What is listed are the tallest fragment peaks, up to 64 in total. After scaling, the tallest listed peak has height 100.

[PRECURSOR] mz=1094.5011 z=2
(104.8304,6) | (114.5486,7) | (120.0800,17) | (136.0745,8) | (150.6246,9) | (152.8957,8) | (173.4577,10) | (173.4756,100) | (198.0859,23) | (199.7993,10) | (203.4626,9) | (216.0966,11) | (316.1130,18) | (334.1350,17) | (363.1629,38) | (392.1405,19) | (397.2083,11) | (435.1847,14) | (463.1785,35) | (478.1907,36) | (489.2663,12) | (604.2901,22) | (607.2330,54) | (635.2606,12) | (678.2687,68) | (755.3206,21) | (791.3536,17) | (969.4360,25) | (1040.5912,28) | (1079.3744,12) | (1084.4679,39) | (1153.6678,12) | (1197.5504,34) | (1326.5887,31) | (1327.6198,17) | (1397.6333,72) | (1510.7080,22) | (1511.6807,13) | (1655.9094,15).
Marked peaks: 397.2083 = y(3) +SYK; 969.4360 = y(8); 1084.4679 = y(9) +D; 1197.5504 = y(10) +L; 1326.5887 = y(11) +E; 1397.6333 = y(12) +A; 1510.7080 = y(13) +I; 216.0966 = b(2) +(carb)-TA; 363.1629 = b(3) +F; 478.1907 = b(4) +D; 607.2330 = b(5) +E; 678.2687 = b(6) +A; 791.3536 = b(7) +I; 198.0859 = b(2)-H2O; 316.1130 = internal DEA; 334.1350 = internal AFD; 392.1405 = internal FDE; 463.1785 = internal AFDE; 120.0800 = imm. F; 136.0745 = imm. Y
Ranked matches:
  (carb)-TAFDEAIAELDSLNEESYK 90%
Chemical formula: C94H142N22O38
Monoisotopic mass: 2186.9855 Da
Error: +1.0 ppm
Matched intensity: 64%
Bonds covered: 11 of 18
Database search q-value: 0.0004
Measured neutral mass: 2186.988 Da
Order not shown by the fragments: T1-A2, S12-E16, S17-K19

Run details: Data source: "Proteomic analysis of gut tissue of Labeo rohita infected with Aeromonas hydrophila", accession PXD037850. Species sampled: Labeo rohita. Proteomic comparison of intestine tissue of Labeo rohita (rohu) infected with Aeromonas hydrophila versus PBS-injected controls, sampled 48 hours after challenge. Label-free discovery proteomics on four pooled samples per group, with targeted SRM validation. Sample conditions: material: intestine tissue; treatment: vehicle (PBS injection); time: 48 hours post infection. Digestion protease: trypsin. Mass spectrometer Orbitrap Fusion, fragmentation HCD.